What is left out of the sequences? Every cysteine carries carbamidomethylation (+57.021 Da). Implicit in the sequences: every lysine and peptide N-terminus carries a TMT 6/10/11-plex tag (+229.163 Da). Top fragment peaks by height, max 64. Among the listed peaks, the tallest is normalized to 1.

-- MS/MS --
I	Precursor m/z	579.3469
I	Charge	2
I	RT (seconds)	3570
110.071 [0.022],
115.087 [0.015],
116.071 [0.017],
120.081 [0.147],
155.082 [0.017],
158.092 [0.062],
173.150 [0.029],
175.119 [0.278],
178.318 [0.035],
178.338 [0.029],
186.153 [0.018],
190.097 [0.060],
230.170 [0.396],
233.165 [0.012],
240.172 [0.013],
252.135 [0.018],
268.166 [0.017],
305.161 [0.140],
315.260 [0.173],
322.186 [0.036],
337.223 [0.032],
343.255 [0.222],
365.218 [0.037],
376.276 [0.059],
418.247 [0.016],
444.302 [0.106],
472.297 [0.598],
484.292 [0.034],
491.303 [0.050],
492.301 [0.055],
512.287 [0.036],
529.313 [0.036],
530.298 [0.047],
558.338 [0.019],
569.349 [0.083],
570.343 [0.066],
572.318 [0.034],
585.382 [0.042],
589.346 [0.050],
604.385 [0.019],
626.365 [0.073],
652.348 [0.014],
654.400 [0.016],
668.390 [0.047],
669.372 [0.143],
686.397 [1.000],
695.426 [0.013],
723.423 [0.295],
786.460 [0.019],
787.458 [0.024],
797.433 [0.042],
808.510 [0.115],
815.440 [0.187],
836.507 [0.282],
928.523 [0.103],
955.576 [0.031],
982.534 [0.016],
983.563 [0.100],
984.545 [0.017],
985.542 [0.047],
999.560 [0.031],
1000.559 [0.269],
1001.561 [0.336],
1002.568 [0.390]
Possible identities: {"IEPPGLFR": "near certain, 99%"}
Modified residues: only the fixed ones | Molecular formula: C52[13C]4H89N12[15N]O13 | Mass error: -1.3 ppm | Residues whose order the peaks leave open: P4-G5
Peak annotations:
imm. F	120.081
int PG	155.082
y1-NH3	158.092
y1	175.119
intact tag	230.170
int PPG	252.135
int PGL	268.166
y2-NH3	305.161
a1	315.260
y2	322.186
b1	343.255
int PPGL	365.218
y3-NH3	418.247
a2	444.302
b2	472.297
int PPGLF	512.287
b3	569.349
precursor-H2O++	570.343
y5-NH3	572.318
y5	589.346
y6-NH3	669.372
y6	686.397
a5	695.426
b5	723.423
y7-H2O	797.433
a6	808.510
y7	815.440
b6	836.507

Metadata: Sample: Homo sapiens. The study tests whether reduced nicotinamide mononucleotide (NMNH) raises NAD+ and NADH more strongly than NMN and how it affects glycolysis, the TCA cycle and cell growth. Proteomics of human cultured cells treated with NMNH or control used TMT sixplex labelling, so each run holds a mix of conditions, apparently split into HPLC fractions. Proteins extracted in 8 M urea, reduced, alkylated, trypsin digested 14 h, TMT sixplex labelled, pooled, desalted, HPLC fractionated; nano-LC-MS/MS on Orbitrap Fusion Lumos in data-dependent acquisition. Sample details: material: cultured cells. Enzyme used for proteolysis: trypsin. The instrument in this experiment was Orbitrap Fusion Lumos; ions were fragmented by HCD.